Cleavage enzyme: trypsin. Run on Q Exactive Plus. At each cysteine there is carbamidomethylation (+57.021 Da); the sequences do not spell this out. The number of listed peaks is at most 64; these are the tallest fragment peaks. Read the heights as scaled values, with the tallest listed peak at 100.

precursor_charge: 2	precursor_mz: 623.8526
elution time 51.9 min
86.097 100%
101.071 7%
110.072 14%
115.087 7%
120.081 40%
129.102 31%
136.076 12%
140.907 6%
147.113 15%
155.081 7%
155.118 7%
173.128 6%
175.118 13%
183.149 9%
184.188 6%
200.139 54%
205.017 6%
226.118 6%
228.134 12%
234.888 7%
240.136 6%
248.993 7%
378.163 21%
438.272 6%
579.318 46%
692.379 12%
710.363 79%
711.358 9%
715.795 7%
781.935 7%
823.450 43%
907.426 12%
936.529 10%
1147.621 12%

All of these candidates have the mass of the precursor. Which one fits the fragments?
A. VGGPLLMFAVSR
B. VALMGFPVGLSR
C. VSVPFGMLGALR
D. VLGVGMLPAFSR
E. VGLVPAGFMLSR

A, VGGPLLMFAVSR.

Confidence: near certain
Fragment assignments: 175.118: y1+, 579.318: y5+, 710.363: y6+, 823.450: y7+, 936.529: y8+, 1147.621: y11+, 129.102: a2+, 155.081: int GP, 86.097: immonium L/I, 120.081: immonium F